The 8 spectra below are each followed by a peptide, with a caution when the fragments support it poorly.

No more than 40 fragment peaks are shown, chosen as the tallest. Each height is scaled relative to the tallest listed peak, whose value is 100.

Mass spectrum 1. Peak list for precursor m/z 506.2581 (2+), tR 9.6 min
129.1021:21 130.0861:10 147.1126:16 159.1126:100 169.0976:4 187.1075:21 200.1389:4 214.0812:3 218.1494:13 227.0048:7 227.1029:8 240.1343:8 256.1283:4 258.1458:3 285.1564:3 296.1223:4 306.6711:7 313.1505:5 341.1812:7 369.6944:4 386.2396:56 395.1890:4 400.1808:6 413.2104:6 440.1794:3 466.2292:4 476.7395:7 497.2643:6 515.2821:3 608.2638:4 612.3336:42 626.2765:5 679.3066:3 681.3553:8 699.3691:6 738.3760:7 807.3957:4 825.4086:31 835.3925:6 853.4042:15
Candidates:
  SVSGS[-18.0106]PEPAAK - strong, 85%
Labelled peaks: y1 = 147.1126 | y2 = 218.1494 | y4 = 386.2396 | y5 = 515.2821 | y5++ = 258.1458 | y6 = 612.3336 | y6++ = 306.6711 | y7 = 681.3553 | y7++ = 341.1812 | y8 = 738.3760 | y8++ = 369.6944 | y9 = 825.4086 | y9++ = 413.2104 | b2 = 187.1075 | b5 = 400.1808 | b7 = 626.2765 | y1-H2O = 129.1021 | y1-NH3 = 130.0861 | y2-H2O = 200.1389 | y9-H2O = 807.3957 | b2-H2O = 169.0976 | b3-H2O = 256.1283 | b4-H2O = 313.1505 | b7-H2O = 608.2638 | a2 = 159.1126 | internal SGS[-18.0106] = 214.0812 | internal PE = 227.1029 | internal PAA = 240.1343 | internal S[-18.0106]PE = 296.1223 | internal PEPA = 395.1890 | internal PEPAA = 466.2292

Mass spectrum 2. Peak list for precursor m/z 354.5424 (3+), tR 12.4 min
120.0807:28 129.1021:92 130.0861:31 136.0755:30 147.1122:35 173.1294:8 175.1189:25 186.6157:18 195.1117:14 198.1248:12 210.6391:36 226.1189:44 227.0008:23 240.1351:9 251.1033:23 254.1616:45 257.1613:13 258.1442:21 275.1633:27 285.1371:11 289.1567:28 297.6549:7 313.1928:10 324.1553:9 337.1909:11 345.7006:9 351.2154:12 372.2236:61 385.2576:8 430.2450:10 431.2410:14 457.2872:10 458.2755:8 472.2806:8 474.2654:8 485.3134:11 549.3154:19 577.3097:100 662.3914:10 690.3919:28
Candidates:
  PRPPELPQK - very strong, 98%
Labelled peaks: y1 = 147.1122 | y3 = 372.2236 | y3++ = 186.6157 | y4 = 485.3134 | b2 = 254.1616 | b3 = 351.2154 | b5 = 577.3097 | b5++ = 289.1567 | b6 = 690.3919 | b6++ = 345.7006 | y1-H2O = 129.1021 | y1-NH3 = 130.0861 | y2-H2O = 257.1613 | y2-NH3 = 258.1442 | y8-NH3++ = 474.2654 | b4-NH3 = 431.2410 | b6-NH3++ = 337.1909 | a5 = 549.3154 | internal PP = 195.1117 | internal PQ-CO = 198.1248 | internal PQ = 226.1189 | internal PPE = 324.1553

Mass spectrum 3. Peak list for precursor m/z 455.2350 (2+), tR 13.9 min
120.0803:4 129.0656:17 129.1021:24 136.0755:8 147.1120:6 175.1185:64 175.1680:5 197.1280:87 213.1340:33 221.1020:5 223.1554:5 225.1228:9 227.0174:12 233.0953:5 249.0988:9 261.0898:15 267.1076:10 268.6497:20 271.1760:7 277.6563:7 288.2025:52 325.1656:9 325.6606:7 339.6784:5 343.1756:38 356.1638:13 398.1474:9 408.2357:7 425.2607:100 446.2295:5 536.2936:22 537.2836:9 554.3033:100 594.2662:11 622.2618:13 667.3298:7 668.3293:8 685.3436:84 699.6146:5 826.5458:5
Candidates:
  [-18.0106]-EIMEHIR - moderate, 75%
Labelled peaks: y1 = 175.1185 | y2 = 288.2025 | y3 = 425.2607 | y4 = 554.3033 | y4++ = 277.6563 | y5 = 685.3436 | y5++ = 343.1756 | b2 = 225.1228 | b3 = 356.1638 | b5 = 622.2618 | y2-NH3 = 271.1760 | y3-NH3 = 408.2357 | y4-H2O = 536.2936 | y4-H2O++ = 268.6497 | y5-H2O = 667.3298 | a2 = 197.1280 | a5 = 594.2662 | precursor-H2O++ = 446.2295 | internal ME-CO = 233.0953 | internal EH-H2O = 249.0988 | internal ME = 261.0898 | internal EH = 267.1076 | internal MEH = 398.1474

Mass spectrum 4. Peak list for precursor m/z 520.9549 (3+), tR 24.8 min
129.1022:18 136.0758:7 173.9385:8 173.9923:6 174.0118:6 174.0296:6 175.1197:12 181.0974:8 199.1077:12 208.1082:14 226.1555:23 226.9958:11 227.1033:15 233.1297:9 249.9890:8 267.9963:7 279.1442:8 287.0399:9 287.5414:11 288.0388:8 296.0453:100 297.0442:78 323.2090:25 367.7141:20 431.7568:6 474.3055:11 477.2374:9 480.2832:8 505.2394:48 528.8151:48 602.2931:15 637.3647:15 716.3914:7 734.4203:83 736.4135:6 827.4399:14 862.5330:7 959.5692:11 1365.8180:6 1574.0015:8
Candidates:
  QPAPE[-18.0106]PPKPYSLVR - strong, 85%
Labelled peaks: y1 = 175.1197 | y4 = 474.3055 | y5 = 637.3647 | y6 = 734.4203 | y6++ = 367.7141 | y7++ = 431.7568 | y8 = 959.5692 | y8++ = 480.2832 | y9++ = 528.8151 | b5 = 505.2394 | b6 = 602.2931 | b8 = 827.4399 | b2-H2O = 208.1082 | b3-H2O = 279.1442 | internal PK = 226.1555 | internal PPK = 323.2090 | imm(Y) = 136.0758

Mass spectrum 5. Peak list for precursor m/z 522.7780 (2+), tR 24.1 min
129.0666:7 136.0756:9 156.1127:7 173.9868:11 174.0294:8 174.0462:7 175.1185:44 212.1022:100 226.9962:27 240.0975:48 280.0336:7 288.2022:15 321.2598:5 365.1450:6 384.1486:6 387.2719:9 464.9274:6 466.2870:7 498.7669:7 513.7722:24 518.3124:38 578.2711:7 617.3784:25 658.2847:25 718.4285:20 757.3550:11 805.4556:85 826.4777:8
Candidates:
  QE[-18.0106]STVMVLR - strong, 90%
Labelled peaks: y1 = 175.1185 | y2 = 288.2022 | y3 = 387.2719 | y4 = 518.3124 | y5 = 617.3784 | y6 = 718.4285 | y7 = 805.4556 | b2 = 240.0975 | b6 = 658.2847 | b7 = 757.3550 | a2 = 212.1022 | precursor-H2O++ = 513.7722

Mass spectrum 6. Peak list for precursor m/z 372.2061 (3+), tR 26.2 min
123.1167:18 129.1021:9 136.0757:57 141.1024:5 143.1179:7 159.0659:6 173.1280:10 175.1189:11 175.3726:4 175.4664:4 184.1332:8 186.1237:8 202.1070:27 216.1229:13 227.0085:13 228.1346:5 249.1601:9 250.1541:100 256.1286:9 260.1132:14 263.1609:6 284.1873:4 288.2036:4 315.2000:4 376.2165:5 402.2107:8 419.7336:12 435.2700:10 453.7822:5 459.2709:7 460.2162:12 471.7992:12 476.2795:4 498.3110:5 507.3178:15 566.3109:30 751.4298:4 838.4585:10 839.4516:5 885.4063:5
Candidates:
  YISK[+57.0215]MFLR - strong, 90%
Labelled peaks: y1 = 175.1189 | y2 = 288.2036 | y3 = 435.2700 | y4 = 566.3109 | y5 = 751.4298 | y5++ = 376.2165 | y6 = 838.4585 | y6++ = 419.7336 | y7++ = 476.2795 | a2 = 249.1601 | imm(Y) = 136.0757

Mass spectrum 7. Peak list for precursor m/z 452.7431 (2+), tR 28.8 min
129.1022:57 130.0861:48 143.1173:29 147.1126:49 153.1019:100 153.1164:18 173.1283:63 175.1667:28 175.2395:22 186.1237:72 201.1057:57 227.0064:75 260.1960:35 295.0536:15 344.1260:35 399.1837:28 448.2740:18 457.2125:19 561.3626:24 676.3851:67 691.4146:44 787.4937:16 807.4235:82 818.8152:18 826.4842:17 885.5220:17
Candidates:
  PMDLTSLK - weak, 60%
  PMDLSTIK - very weak, 25%
The evidence is split between these peptides.
Labelled peaks for the leading candidate: y1 = 147.1126 | y2 = 260.1960 | y4 = 448.2740 | y5 = 561.3626 | y6 = 676.3851 | y7 = 807.4235 | b3 = 344.1260 | b4 = 457.2125 | y1-H2O = 129.1022 | y1-NH3 = 130.0861 | a2 = 201.1057

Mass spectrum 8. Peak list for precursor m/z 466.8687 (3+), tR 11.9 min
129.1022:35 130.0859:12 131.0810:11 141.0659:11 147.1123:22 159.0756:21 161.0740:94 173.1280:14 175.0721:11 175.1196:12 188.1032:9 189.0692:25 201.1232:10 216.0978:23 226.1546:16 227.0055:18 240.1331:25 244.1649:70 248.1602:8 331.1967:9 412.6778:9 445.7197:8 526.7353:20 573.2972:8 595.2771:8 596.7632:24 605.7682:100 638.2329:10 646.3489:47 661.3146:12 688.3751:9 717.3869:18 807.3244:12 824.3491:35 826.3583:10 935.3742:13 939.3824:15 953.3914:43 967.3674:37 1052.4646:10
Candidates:
  GMGTVEGGDQSNPK + a sodium ion in place of a proton (+21.982 Da) (site open) - strong, 90%
Labelled peaks: y1 = 147.1123 | y2 = 244.1649 | y5 = 573.2972 | y8 = 824.3491 | y8++ = 412.6778 | y9 = 953.3914 | y10 = 1052.4646 | y10++ = 526.7353 | y12++ = 605.7682 | b2 = 189.0692 | y1-H2O = 129.1022 | y1-NH3 = 130.0859 | y2-H2O = 226.1546 | y8-NH3 = 807.3244 | y9-H2O = 935.3742 | y12-H2O++ = 596.7632 | a2 = 161.0740 | internal GT-CO = 131.0810 | internal GT-H2O = 141.0659 | internal GT = 159.0756 | internal TV-CO = 173.1280 | internal QS-CO = 188.1032 | internal TV = 201.1232 | internal QS = 216.0978

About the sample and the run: Material from Homo sapiens was analysed. Sample details: treatment: bait: KAT6A-P300 fusion. Cleavage enzyme: trypsin. The spectra come from Orbitrap Exploris 480, and fragmentation was by HCD.